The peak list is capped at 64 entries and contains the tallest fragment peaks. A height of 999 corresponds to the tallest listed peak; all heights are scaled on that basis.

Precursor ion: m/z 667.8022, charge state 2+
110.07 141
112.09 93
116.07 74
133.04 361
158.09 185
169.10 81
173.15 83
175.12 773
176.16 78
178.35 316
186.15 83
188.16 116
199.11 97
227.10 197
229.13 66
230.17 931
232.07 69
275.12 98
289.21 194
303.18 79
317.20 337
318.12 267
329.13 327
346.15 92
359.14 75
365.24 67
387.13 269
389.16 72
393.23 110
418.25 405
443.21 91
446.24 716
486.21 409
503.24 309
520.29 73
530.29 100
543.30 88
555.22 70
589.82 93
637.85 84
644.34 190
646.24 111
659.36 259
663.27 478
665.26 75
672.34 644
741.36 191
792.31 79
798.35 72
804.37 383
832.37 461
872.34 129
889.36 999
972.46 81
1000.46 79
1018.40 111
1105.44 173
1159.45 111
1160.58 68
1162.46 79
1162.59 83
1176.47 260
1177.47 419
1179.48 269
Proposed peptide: (+229.16)-SEPEC(+57.02)PAC(+57.02)R, probability 99%
Chemical formula: C50[13C]4H88N15[15N]O19S2; Calculated mass: 1333.5958 Da; Mass error: -4.4 ppm; Share of listed intensity explained: 72%; Bond coverage: 7 of 8; Neutral mass: 1333.590 Da
Explained peaks:
112.09 → imm R-NH3
133.04 → imm C(cam)
158.09 → y1-NH3
169.10 → internal-PA
175.12 → y1
199.11 → internal-EP-CO
227.10 → internal-EP
230.17 → cleaved tag
232.07 → internal-AC(+57.02)
289.21 → a1
317.20 → b1
318.12 → y2-NH3
329.13 → internal-C(+57.02)PA
387.13 → internal-PEC(+57.02)
389.16 → y3-NH3
418.25 → a2
446.24 → b2
486.21 → y4-NH3
503.24 → y4
543.30 → b3
555.22 → internal-PEC(+57.02)PA
644.34 → a4
646.24 → y5-NH3
663.27 → y5
672.34 → b4
792.31 → y6
804.37 → a5
832.37 → b5
872.34 → y7-NH3
889.36 → y7
972.46 → a7
1000.46 → b7
1018.40 → y8

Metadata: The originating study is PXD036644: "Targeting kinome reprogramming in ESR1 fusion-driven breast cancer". The study covers Homo sapiens and Mus musculus. The sample: material: patient-derived xenograft tumor; clinical group: ER-positive breast cancer; fraction: 04. Peptides were generated by digestion with trypsin. MS instrument: LTQ Orbitrap | fragmentation: HCD.